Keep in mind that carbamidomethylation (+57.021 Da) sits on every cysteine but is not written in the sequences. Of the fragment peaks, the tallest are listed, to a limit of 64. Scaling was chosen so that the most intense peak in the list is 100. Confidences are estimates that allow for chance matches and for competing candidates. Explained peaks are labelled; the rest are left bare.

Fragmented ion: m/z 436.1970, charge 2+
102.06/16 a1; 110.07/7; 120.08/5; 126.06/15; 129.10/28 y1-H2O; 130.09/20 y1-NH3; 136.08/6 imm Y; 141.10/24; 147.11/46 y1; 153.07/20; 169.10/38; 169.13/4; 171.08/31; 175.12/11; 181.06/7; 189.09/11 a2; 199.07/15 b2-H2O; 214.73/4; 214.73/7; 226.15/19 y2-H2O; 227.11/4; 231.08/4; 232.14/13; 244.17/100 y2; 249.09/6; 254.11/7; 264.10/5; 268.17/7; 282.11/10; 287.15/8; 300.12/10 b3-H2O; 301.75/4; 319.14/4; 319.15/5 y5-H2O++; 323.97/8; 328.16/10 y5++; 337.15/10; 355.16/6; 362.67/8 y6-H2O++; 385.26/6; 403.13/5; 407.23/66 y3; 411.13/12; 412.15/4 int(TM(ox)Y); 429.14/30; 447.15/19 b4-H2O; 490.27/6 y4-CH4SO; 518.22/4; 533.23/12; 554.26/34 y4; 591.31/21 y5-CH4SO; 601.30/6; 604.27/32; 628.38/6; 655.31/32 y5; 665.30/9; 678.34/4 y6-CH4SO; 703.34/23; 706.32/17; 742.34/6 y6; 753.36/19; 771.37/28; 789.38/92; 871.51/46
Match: ESTM(ox)YPK (firm)
PTMs: oxidation on M4
Monoisotopic mass: 870.3793 Da
Source protein: Protein RCC2 (RCC2, Q9P258)
Residues: 416-422
Protein's organism: Homo sapiens
Order taken from the database: none

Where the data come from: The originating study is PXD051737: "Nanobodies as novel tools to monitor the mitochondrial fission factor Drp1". The sample originates from Homo sapiens. Recorded for this sample: strain: U2OS; material: cell lysate pull-down (bound fraction); extract: nanotrap immunoprecipitation. The protease used was trypsin. Spectra were acquired on Q Exactive HF. These are deconvoluted peaks, so an ion of higher charge, the precursor included, can appear at its 1+ m/z.